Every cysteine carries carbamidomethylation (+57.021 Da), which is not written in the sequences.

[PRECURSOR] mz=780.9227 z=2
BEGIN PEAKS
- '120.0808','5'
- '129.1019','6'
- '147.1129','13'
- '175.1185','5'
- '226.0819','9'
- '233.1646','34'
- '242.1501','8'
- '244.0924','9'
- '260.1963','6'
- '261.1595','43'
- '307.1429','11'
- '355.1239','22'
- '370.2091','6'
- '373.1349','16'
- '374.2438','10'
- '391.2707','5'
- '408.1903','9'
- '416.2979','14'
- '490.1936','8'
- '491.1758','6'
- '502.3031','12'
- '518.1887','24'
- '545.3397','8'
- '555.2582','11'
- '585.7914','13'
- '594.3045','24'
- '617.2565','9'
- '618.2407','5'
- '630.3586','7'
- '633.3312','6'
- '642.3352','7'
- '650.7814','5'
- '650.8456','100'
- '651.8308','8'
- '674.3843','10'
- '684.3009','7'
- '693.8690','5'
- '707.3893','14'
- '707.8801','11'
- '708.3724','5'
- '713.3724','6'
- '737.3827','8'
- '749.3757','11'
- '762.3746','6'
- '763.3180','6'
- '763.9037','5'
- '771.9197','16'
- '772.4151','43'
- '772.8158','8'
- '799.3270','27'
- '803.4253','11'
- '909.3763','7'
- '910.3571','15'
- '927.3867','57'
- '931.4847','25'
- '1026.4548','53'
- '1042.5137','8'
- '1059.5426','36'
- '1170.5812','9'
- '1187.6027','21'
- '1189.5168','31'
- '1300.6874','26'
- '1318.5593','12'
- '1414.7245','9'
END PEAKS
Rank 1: FILQQQEEERIK
Posterior probability: 99%
Elemental formula: C69H113N19O22
Mass error: +0.1 ppm
Backbone bonds with an ion: 11 of 11
Order not shown by the fragments: none
Fragment ions:
m/z 147.1129: y_1
m/z 260.1963: y_2
m/z 416.2979: y_3
m/z 545.3397: y_4
m/z 674.3843: y_5
m/z 803.4253: y_6
m/z 931.4847: y_7
m/z 1059.5426: y_8
m/z 1187.6027: y_9
m/z 594.3045: y_9^2+
m/z 1300.6874: y_10
m/z 650.8456: y_10^2+
m/z 707.3893: y_11^2+
m/z 261.1595: b_2
m/z 374.2438: b_3
m/z 502.3031: b_4
m/z 630.3586: b_5
m/z 1414.7245: b_11
m/z 129.1019: y_1-18
m/z 1042.5137: y_8-17
m/z 1170.5812: y_9-17
m/z 585.7914: y_9-17^2+
m/z 233.1646: a_2
m/z 771.9197: parent-18^2+
m/z 772.4151: parent-17^2+
m/z 242.1501: int(LQ)
m/z 370.2091: int(LQQ)
m/z 120.0808: immonium F
Probable second peptide in the scan: ENEYVQDEFTCK, 2+, precursor 781.33. Ions: b_2 244.0924, y_2 307.1429, b_3 373.1349, y_3 408.1903, y_4 555.2582, y_5 684.3009, y_6 799.3270, y_7 927.3867, y_8 1026.4548, y_9 1189.5168, y_10 1318.5593

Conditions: The fragmentation method was HCD. Sample: chemically synthesised peptides.